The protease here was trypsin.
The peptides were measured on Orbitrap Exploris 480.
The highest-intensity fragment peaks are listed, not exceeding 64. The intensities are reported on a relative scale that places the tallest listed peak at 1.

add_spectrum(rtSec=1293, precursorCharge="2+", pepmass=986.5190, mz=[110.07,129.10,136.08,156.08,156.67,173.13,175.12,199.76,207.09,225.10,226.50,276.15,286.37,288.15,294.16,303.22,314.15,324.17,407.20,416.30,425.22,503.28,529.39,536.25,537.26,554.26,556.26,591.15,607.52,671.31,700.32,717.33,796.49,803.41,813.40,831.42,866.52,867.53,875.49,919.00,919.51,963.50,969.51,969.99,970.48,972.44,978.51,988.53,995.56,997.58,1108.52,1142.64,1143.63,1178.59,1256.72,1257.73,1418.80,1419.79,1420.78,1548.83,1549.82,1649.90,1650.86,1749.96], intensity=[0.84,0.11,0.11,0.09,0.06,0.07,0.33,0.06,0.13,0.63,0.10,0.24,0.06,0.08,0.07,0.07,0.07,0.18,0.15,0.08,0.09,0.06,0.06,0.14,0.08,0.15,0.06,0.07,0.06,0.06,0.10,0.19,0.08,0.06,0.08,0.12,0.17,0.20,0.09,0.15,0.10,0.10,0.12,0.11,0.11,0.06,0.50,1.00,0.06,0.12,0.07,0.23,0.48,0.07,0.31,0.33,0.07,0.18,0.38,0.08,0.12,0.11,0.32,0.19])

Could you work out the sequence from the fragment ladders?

With m/z 986.5190 and charge 2+, the precursor has a neutral mass of 1971.023 Da.

y series, C-terminal residue first, counted from water plus a proton (19.018):
y1 175.12: +156.10 = R
y2 303.22: +128.10 = K
y3 416.30: +113.08 = L/I
y4 529.39: +113.09 = L/I
y 866.52: +337.13 = an unassigned stretch
y 995.56: +129.04 = E
y 1142.64: +147.08 = F
y 1418.80: +276.16 = a gap (could be L/I + Y, in either order)
From the end of the y ladder to the whole peptide (MH+): 553.23 = an unassigned stretch

Start at 1.007 (a proton) and follow the b series from the N-terminus:
b2 225.10: +224.09 = a gap (could be H + S, in either order)
b3 324.17: +99.07 = V
b4 425.22: +101.05 = T
b5 554.26: +129.04 = E
b6 717.33: +163.07 = Y

Given the precursor mass, the b ion at 717.33 and the y ion at 1142.64 break bonds that are 113.07 apart: L/I

These singly charged ions give only part of the sequence: [224.09 Da]VTEYLFE[337.13 Da]LLKR. Mass does not tell L from I, so L stands for either.

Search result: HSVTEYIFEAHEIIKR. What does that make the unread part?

224.09: HS, 224.091 by calculation
337.13: AHE, 337.139 by calculation
Peptide mass: 1971.021 Da (calculated).

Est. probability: 99%
Matched peaks:
| m/z | ion |
|---|---|
| 110.07 | imm. H |
| 136.08 | imm. Y |
| 175.12 | y1 |
| 207.09 | b2-H2O |
| 225.10 | b2 |
| 303.22 | y2 |
| 324.17 | b3 |
| 407.20 | b4-H2O |
| 416.30 | y3 |
| 425.22 | b4 |
| 529.39 | y4 |
| 536.25 | b5-H2O |
| 554.26 | b5 |
| 717.33 | b6 |
| 866.52 | y7 |
| 995.56 | y8 |
| 1142.64 | y9 |
| 1418.80 | y11 |